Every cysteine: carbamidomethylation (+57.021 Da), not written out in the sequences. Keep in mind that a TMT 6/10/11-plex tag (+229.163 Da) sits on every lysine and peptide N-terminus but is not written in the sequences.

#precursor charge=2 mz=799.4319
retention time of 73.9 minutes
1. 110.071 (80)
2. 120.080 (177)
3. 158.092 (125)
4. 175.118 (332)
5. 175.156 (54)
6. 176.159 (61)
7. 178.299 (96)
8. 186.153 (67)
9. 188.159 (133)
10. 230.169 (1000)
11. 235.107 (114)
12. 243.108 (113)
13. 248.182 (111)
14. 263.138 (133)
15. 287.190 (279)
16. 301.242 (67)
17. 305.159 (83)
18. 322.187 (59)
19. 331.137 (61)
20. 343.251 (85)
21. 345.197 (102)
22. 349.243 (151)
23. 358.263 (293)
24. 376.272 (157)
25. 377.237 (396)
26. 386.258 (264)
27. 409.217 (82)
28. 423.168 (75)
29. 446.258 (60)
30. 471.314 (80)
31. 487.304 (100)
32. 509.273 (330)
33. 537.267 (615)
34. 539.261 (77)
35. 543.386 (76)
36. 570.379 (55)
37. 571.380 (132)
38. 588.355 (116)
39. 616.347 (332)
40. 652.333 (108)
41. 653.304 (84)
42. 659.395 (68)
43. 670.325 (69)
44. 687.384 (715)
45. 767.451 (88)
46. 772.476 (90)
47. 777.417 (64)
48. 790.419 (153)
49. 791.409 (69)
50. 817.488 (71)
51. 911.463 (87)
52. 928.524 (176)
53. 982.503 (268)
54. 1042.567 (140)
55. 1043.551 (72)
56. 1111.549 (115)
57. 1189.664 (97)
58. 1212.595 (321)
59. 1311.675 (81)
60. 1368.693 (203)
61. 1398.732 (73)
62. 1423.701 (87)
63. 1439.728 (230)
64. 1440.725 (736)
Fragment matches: whole tag 230.169, b5+ 687.384, y1+ 175.118, b4+ 616.347, y10+ 1212.595, a2+ 358.263, b1+ 287.190, y8+ 982.503, b2+ 386.258, immonium F 120.080, b7+ 928.524, p-H2O++ 790.419, b8+ 1042.567, y1-NH3+ 158.092, a4+ 588.355, y9+ 1111.549, internal FS 235.107, internal QN 243.108, b3+ 487.304, y7+ 911.463, y5-NH3+ 653.304, y2-NH3+ 305.159, y3+ 409.217, y4-NH3+ 539.261, y5+ 670.325, y2+ 322.187
Candidate: GVTEAIQNFSFR
Confidence: near certain
Close rivals: none
Elemental formula: C69[13C]4H113N18[15N]O21
Mass error: +1.8 ppm
Matched intensity: 52%
Bond coverage: 10 of 11
Neutral mass: 1596.849 Da

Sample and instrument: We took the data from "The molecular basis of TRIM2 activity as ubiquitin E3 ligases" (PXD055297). The study's record names Homo sapiens and Mus musculus. Experimental condition: method: TMT isobaric labelling, high pH reversed-phase fractionation, nanoLC-MS/MS DDA; fraction: fraction 3. Enzyme used for proteolysis: trypsin. Fragmentation was carried out by HCD.